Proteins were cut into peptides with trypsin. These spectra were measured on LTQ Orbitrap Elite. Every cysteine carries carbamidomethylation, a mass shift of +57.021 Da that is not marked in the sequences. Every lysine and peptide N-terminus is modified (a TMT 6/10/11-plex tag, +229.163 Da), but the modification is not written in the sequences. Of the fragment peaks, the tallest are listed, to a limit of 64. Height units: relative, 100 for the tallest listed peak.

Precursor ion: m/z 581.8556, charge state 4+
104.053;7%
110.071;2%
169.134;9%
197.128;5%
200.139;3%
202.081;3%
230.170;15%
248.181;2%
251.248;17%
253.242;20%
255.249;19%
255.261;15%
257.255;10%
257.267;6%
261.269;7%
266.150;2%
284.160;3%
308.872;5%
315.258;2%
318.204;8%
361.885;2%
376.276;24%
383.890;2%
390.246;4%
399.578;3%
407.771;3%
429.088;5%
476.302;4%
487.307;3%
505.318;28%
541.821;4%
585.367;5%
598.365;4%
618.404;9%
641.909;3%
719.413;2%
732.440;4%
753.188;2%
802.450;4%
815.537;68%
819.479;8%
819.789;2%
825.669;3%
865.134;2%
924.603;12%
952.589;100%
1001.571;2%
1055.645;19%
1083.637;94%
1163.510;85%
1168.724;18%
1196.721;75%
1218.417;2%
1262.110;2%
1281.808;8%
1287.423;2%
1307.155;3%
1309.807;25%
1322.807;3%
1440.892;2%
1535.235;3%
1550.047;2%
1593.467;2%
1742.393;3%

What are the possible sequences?
LKDHMLIPVSNLEK
Confidence: 0.99

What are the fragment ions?
y1 376.276
y2 505.318
y3 618.404
y4 732.440
y5 819.479
b3 815.537
b4 952.589
b4³⁺ 318.204
b5 1083.637
b5³⁺ 361.885
b6 1196.721
b6³⁺ 399.578
b7 1309.807
y2-H2O 487.307
y5-NH3 802.450
a1 315.258
a4 924.603
a5 1055.645
a6 1168.724
a7 1281.808
PV-CO internal 169.134
PV internal 197.128
SN internal 202.081
PVS-H2O internal 266.150
PVS internal 284.160
M immonium 104.053
H immonium 110.071
cleaved tag 230.170

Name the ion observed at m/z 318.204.
The ion b4³⁺ accounts for m/z 318.204: the first 4 residues (LKDH), charge 3+.

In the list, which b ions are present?
b3, b4, b5, b6 and b7.